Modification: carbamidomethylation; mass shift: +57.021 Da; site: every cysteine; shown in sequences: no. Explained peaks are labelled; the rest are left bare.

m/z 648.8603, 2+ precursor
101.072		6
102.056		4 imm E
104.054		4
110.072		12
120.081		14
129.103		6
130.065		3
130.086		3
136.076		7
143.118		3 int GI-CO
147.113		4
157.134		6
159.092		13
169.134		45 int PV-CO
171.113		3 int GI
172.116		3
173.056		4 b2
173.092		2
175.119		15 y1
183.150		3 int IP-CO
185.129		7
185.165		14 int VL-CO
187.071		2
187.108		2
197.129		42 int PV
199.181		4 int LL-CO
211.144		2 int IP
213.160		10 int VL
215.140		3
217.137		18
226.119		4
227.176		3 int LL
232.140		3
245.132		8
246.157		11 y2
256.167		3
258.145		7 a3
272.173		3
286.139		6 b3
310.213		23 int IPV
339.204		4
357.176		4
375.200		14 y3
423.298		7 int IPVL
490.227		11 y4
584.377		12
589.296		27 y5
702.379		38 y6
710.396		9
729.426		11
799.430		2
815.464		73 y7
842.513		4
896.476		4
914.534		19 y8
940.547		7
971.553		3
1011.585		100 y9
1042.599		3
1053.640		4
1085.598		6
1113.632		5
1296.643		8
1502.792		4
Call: DGIPVLLVDEAR (99%)
Mods: none; Formula: C57H97N15O19; Theoretical neutral mass: 1295.7085 Da; Precursor error: -1.9 ppm; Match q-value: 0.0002; From protein: UPF0434 protein SRIMR7_25095 (SRIMR7_25095, A0ABY3Z6Q6); Location: 46-57; Protein's organism: Streptomyces rimosus; Measured neutral mass: 1295.706 Da

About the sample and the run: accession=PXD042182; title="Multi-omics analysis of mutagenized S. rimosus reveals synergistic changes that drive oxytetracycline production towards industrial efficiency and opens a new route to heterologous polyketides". The material is from Streptomyces rimosus subsp. rimosus. Sample details: material: cells. Enzyme: trypsin. Instrument used: Q Exactive HF. Multiply charged fragments may be listed at their singly charged m/z, since the data were charge-deconvoluted.